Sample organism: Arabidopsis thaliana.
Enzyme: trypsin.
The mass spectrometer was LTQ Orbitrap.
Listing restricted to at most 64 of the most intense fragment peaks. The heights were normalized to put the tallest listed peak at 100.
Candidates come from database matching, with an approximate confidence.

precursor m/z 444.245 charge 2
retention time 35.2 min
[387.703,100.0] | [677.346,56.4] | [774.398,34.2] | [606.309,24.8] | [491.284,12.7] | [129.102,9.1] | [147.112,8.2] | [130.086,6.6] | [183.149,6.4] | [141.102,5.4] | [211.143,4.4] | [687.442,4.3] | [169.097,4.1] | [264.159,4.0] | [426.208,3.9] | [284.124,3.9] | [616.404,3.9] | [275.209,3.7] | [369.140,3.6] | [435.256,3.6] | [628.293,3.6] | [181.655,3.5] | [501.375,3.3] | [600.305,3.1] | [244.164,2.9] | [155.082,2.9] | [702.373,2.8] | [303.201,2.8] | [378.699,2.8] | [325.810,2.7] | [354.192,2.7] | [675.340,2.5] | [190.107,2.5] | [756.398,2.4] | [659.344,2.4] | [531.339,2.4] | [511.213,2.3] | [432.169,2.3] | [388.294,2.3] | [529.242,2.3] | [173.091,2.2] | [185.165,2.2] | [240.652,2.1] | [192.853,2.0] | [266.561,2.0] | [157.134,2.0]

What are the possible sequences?
1. LPADTSGVK (confidence 0.99)

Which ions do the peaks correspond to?
y1-H2O = 129.102, y1-NH3 = 130.086, PA-CO internal = 141.102, y1 = 147.112, PA internal = 169.097, a2 = 183.149, b2 = 211.143, PAD internal = 284.124, y3 = 303.201, y8-H2O²⁺ = 378.699, y8²⁺ = 387.703, y5 = 491.284, y6 = 606.309, y7 = 677.346, y8 = 774.398